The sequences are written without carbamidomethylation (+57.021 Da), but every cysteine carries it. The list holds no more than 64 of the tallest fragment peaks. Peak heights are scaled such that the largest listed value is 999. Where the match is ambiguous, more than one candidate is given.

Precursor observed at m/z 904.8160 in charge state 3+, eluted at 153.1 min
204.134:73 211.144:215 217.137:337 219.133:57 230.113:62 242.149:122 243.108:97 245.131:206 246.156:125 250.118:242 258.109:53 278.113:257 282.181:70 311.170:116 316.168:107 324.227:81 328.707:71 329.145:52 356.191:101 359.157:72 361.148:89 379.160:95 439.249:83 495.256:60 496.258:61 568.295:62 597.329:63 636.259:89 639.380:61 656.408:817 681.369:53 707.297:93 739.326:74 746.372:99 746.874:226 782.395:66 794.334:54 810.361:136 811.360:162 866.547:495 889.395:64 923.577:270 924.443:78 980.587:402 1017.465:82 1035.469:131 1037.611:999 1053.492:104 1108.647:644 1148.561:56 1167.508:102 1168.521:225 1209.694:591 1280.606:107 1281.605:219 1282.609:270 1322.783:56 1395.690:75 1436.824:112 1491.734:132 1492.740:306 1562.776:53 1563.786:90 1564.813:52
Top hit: NYTQEASLGALQNLTAGGGPIPTLVAR [0.99]
Monoisotopic mass: 2711.4242 Da | Intensity explained: 62% | Cleavages seen: 17 of 26 | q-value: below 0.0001 | Stretches of unproven order: N1-Y2, Q4-E5, L8-A10, P20-I21, P22-V25, A26-R27
Interpreted peaks:
211.144 PI internal
230.113 TQ internal
242.149 LQ internal
243.108 QN internal
246.156 y2
250.118 a2
258.109 QE internal
278.113 b2
328.707 y6^2
329.145 QEA internal
356.191 LQN internal
359.157 TQE internal
361.148 b3-H2O
379.160 b3
636.259 b5
639.380 y6-NH3
656.408 y6
707.297 b6
794.334 b7
866.547 y8
889.395 b8-H2O
923.577 y9
980.587 y10
1017.465 b10-H2O
1035.469 b10
1037.611 y11
1108.647 y12
1148.561 b11
1209.694 y13
1322.783 y14
1436.824 y15

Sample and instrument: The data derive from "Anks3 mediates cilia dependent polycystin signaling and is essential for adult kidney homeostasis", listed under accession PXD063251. The sample derives from Mus musculus. Experimental condition: strain: Pkd1 flox/flox; Pax8rtTA; TetOCre; material: primary kidney cell culture; extract: anti-Anks3 immunoprecipitate, 75 kDa gel band. Digestion protease: trypsin. Mass spectrometer: Q Exactive Plus.